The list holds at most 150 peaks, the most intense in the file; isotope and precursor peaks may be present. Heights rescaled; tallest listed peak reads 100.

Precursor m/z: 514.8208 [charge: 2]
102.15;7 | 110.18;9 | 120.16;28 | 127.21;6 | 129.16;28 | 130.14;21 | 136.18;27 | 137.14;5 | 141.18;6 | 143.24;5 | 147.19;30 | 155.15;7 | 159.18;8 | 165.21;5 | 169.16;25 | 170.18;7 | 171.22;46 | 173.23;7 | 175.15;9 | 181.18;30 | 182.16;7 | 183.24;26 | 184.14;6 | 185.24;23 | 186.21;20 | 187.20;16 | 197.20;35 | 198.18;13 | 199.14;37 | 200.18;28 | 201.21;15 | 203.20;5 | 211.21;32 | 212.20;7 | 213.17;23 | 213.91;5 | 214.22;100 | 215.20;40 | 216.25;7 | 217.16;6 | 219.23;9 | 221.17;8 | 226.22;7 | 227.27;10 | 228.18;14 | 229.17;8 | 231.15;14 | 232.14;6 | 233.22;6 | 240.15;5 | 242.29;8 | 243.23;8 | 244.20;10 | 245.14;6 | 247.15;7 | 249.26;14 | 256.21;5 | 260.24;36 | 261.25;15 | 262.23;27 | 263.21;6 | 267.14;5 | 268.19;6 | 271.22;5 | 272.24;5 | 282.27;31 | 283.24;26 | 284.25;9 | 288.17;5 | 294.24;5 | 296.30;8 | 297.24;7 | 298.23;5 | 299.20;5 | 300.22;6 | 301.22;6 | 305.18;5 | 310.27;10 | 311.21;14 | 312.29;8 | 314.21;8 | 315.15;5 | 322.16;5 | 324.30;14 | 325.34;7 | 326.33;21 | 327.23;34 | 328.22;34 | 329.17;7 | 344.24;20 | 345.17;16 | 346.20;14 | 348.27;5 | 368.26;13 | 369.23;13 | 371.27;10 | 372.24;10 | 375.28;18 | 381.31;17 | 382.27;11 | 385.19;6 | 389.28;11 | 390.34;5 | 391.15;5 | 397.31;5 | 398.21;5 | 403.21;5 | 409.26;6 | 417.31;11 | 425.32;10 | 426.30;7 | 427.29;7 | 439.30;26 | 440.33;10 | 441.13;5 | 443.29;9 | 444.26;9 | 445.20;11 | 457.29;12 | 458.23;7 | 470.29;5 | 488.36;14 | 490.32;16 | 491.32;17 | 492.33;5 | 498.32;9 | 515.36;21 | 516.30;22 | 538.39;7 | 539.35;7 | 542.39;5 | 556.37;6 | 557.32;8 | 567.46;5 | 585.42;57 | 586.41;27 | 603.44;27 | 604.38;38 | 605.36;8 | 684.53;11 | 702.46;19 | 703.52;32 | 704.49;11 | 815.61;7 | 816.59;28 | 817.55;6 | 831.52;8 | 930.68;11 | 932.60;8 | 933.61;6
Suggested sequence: VNIVLTELK (confidence 99%)
Mods: none; Formula: C47H85N11O14; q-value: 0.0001; Species: Apis mellifera; Precursor neutral mass: 1027.627 Da
Marked peaks:
y1-H2O 129.16
y1 147.19
b2-NH3 197.20
b2 214.22
y2-H2O 242.29
y2-NH3 243.23
y2 260.24
b3-NH3 310.27
b3 327.23
y3-H2O 371.27
y3 389.28
b4-NH3 409.26
y4 490.32
b5 539.35
y5 603.44
y6-H2O 684.53
y6 702.46
y7 815.61

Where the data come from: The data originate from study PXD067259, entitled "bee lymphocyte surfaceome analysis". The biological material was derived from Apis mellifera. The study maps the cell surface proteome (surfaceome) of honey bee hemocytes to catalogue proteins that mediate immune cell interactions. Hemocytes were shaved with trypsin to release surface peptides, which were analysed by shotgun proteomics alongside transcriptomics. Sample details: material: hemocytes; extract: cell-surface tryptic shaving peptides. The sample was digested using trypsin. Precursors were fragmented using HCD; instrument: Orbitrap Exploris 240. Expect fragment mass errors of up to 0.5 m/z.